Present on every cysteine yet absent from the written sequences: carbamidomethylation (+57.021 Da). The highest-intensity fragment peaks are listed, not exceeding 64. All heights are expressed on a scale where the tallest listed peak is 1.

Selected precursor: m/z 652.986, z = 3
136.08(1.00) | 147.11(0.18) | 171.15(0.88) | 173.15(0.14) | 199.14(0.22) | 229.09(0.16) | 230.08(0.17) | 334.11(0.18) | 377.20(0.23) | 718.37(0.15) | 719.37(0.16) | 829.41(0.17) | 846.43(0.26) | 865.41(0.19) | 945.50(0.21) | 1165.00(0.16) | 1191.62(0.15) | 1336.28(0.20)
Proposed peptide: VVGDM[+15.9949]ALYM[+15.9949]VQNNLTEK (prob. 90%)
Modified residues: oxidation on M5 and oxidation on M9; Theoretical neutral mass: 1955.9333 Da; Matched intensity: 80%; Cleavages seen: 7 of 16; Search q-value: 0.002; Neutral mass: 1955.936 Da; Stretches of unproven order: G3-Y8, N12-L14, T15-E16
Ions assigned:
136.08	immonium Y
171.15	a2+
846.43	y7+
377.20	y3+
199.14	b2+
945.50	y8+
865.41	b8+
147.11	y1+
334.11	DM[+15.9949]A internal
829.41	y7-NH3+
229.09	NN internal
718.37	y6+

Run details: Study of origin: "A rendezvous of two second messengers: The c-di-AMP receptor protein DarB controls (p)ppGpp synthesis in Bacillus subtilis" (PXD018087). The sample derives from Bacillus subtilis subsp. subtilis str. 168. Recorded for this sample: strain: 168; material: affinity pull-down eluate; extract: SDS-PAGE gel band, in-gel trypsin digest. Protease: trypsin. Note that fragmentation was by HCD.